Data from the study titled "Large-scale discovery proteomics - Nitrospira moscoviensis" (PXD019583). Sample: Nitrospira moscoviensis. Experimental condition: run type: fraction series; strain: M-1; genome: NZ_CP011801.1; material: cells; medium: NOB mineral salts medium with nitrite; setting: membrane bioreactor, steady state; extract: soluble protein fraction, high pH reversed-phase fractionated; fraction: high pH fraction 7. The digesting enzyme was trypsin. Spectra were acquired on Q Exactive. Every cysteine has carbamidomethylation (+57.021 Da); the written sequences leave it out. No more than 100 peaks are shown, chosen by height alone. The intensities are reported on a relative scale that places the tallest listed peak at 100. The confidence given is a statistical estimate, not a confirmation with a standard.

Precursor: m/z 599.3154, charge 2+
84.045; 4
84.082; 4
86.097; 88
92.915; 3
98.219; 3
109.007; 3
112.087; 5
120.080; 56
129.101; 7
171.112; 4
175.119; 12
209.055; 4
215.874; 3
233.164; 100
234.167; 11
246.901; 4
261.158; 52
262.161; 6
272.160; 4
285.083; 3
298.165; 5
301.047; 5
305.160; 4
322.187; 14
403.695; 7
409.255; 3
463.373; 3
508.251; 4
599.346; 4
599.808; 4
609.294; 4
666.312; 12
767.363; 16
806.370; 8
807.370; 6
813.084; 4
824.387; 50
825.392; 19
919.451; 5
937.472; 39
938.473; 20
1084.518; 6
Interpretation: IFLGTGTGEFR (0.99)
Modified residues: none
Formula: C55H84N14O16
Precursor mass error: -2.3 ppm
Backbone bonds with an ion: 8 of 10
Taxon: Nitrospira moscoviensis
Order taken from the database: I1-F2, G8-E9
Fragment assignments:
84.05 → imm(E-H2O)
86.10 → imm(L/I)
112.09 → imm(R-NH3)
120.08 → imm(F)
171.11 → int LG
175.12 → y1
233.16 → a2
234.17 → a2 13C
261.16 → b2
262.16 → b2 13C
272.16 → int LGT
305.16 → y2-NH3
322.19 → y2
403.70 → y8-H2O++
508.25 → y4
609.29 → y5
666.31 → y6
767.36 → y7
806.37 → y8-H2O
807.37 → y8-H2O 13C
824.39 → y8
825.39 → y8 13C
919.45 → y9-H2O
937.47 → y9
938.47 → y9 13C